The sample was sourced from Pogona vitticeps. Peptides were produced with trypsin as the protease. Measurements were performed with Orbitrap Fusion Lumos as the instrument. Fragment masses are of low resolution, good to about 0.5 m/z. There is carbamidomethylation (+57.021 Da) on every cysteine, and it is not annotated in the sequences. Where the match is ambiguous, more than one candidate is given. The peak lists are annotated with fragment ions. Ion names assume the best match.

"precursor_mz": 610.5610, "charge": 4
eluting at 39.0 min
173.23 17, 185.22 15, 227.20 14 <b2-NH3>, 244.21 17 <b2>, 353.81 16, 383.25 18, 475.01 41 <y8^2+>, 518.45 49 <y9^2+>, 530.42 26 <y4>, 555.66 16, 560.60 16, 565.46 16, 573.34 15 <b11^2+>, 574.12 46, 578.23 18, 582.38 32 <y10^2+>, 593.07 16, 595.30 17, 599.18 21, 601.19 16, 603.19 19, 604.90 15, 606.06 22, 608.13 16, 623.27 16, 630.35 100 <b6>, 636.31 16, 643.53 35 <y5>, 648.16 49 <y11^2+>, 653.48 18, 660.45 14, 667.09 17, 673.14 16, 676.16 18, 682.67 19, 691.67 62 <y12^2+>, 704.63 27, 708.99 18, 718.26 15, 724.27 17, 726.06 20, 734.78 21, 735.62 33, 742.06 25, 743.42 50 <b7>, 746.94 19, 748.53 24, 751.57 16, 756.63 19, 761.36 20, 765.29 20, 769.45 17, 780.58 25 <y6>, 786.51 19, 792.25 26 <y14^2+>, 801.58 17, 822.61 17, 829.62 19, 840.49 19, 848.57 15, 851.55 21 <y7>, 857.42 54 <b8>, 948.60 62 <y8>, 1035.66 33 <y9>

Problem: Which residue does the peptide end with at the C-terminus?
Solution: The residue is arginine (R).

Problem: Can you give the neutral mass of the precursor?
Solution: The m/z less the proton mass (1.00728), all multiplied by 4, is 2438.215 Da.

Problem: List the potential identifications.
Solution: {"SRPSSDLNNSSMQSPAHLKVQR": "very high"}

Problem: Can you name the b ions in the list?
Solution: b2, b6, b7, b8 and b11.